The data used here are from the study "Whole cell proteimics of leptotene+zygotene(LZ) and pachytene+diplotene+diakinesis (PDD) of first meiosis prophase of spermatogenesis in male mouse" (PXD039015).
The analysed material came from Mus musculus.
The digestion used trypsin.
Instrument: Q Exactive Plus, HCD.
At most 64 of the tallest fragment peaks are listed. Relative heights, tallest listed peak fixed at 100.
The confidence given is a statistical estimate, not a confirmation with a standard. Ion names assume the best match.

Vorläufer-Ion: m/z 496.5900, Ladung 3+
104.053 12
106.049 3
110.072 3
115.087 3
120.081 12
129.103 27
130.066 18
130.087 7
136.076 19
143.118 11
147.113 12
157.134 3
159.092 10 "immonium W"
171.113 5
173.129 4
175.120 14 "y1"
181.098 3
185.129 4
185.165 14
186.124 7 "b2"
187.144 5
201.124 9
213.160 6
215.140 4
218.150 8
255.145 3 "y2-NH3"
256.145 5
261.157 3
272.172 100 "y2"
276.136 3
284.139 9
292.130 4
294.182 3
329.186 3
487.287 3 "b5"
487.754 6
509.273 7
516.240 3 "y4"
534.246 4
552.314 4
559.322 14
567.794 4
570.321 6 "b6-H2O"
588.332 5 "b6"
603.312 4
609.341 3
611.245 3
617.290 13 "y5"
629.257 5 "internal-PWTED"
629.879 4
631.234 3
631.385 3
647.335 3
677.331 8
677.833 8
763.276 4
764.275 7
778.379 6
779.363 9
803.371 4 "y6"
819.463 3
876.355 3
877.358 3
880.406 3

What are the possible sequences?
GKTVTTPWTEDPR
Conf.: 0.99